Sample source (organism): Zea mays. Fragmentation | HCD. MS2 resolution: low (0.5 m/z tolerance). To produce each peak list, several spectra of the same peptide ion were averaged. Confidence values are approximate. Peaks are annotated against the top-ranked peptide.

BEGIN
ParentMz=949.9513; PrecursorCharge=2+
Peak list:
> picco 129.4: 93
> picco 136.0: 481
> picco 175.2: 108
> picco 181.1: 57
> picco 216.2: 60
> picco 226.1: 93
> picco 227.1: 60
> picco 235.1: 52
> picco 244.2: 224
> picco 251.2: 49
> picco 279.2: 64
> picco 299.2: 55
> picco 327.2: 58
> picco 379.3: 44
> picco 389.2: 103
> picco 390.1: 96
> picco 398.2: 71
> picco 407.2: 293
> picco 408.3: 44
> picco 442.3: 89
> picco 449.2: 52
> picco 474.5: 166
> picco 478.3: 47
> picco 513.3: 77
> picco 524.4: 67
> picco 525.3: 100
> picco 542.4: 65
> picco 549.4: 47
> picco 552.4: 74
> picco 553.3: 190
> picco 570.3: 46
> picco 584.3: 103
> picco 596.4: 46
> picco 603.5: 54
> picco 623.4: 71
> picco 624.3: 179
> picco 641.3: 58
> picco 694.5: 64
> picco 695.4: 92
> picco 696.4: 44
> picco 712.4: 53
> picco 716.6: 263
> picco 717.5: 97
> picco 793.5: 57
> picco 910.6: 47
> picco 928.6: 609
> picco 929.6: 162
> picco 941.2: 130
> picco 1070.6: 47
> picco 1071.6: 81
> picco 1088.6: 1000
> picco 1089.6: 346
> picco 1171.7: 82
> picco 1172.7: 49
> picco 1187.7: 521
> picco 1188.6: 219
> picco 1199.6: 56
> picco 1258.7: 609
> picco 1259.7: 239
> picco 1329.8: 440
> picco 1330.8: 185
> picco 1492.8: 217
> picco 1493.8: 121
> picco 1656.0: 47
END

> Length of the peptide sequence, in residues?
16 residues long.

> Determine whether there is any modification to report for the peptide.
Yes. Reportable: carbamidomethylation on C8.

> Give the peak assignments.
175.2,y1
474.5,y4
603.5,y5
716.6,y6
928.6,y8
1088.6,y9
1187.7,y10
1258.7,y11
1329.8,y12
1492.8,y13
1656.0,y14
244.2,b2
407.2,b3
570.3,b4
641.3,b5
712.4,b6
910.6,y8-H2O
1070.6,y9-H2O
1071.6,y9-NH3
226.1,b2-H2O
389.2,b3-H2O
552.4,b4-H2O
553.3,b4-NH3
623.4,b5-H2O
624.3,b5-NH3
694.5,b6-H2O
695.4,b6-NH3
793.5,b7-H2O
216.2,a2
379.3,a3
542.4,a4
941.2,p-H2O²⁺
136.0,immonium Y
408.3,b3+i
696.4,b6-NH3+i
717.5,y6+i
929.6,y8+i
1089.6,y9+i
1188.6,y10+i
1259.7,y11+i
1330.8,y12+i
1493.8,y13+i

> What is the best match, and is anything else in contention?
* QDYYAAVC[+57.0215]PDLESIVR, 99%

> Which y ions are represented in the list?
y1, y4, y5, y6, y8, y9, y10, y11, y12, y13 and y14.

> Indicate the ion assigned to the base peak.
The peak at m/z 1088.6 comes from y9, that is, the last 9 residues (CPDLESIVR), charge 1+.